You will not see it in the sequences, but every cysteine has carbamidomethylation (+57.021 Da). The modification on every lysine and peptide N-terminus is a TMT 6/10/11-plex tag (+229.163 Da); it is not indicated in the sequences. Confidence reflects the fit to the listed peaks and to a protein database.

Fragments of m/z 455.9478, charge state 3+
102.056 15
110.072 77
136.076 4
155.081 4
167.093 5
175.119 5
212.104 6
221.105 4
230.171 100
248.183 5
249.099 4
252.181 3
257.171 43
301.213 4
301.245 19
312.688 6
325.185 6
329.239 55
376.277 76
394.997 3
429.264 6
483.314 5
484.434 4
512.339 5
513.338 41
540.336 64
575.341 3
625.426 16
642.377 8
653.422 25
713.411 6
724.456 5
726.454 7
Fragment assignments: [(102.056, "immonium E"), (110.072, "immonium H"), (155.081, "int(PG)"), (212.104, "int(PGG)"), (230.171, "whole tag"), (257.171, "y2(2+)"), (301.245, "a1"), (312.688, "y3-H2O(2+)"), (325.185, "int(PGGL)"), (329.239, "b1"), (376.277, "y1"), (483.314, "b3"), (512.339, "a4"), (513.338, "y2"), (540.336, "b4"), (625.426, "a5"), (642.377, "y3"), (653.422, "b5"), (713.411, "y4"), (724.456, "b6")]
Candidate sequences: {"VPGGLAEHK": "99%"}
Modifications: only the fixed ones
Molecular formula: C56[13C]8H106N14[15N]2O16
Share of listed intensity explained: 91%
Bonds covered: 7 of 8
Protein match: Decorin (DCN, P07585)
Location: 284-292
Organism: Homo sapiens
Neutral mass: 1364.822 Da

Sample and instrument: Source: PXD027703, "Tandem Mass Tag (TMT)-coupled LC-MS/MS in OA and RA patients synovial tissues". Taxon: Homo sapiens. Experimental condition: run type: fraction series; material: synovial tissue; mixed groups: rheumatoid arthritis pools and osteoarthritis pools; extract: high pH reversed-phase peptide fraction. Cleaved with trypsin. Acquisition: HCD on Q Exactive.